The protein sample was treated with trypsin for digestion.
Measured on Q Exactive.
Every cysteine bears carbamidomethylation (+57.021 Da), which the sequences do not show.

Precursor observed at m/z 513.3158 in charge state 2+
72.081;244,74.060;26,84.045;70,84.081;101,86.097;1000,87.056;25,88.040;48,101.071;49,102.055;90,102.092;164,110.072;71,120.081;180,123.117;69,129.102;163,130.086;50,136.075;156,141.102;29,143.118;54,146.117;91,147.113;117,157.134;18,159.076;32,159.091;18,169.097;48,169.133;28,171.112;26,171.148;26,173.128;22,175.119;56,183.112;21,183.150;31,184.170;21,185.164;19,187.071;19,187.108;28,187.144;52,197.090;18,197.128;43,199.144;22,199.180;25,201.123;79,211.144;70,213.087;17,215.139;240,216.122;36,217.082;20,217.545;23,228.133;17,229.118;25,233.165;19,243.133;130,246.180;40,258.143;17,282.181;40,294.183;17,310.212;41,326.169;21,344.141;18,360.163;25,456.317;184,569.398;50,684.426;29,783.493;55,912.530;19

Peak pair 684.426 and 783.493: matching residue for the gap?
The gap equals 99.067 and corresponds to valine (V), which has a residue mass of 99.068.

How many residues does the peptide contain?
9 residues in total.

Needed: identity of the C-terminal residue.
Lysine [K].

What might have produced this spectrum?
- IEVDIPLVK [0.98]

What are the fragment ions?
| m/z | ion |
|---|---|
| 72.081 | immonium V |
| 84.045 | immonium E-H2O |
| 84.081 | immonium K-NH3 |
| 86.097 | immonium L/I |
| 88.040 | immonium D |
| 102.055 | immonium E |
| 129.102 | y1-H2O |
| 130.086 | y1-NH3 |
| 147.113 | y1 |
| 183.150 | internal IP-CO |
| 201.123 | internal EV-CO |
| 211.144 | internal IP |
| 215.139 | a2 |
| 229.118 | internal EV |
| 243.133 | b2 |
| 246.180 | y2 |
| 310.212 | internal PLV |
| 326.169 | internal DIP |
| 344.141 | internal EVD |
| 456.317 | y4 |
| 569.398 | y5 |
| 684.426 | y6 |
| 783.493 | y7 |
| 912.530 | y8 |

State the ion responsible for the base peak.
It is immonium L/I at m/z 86.097: the immonium ion of leucine or isoleucine.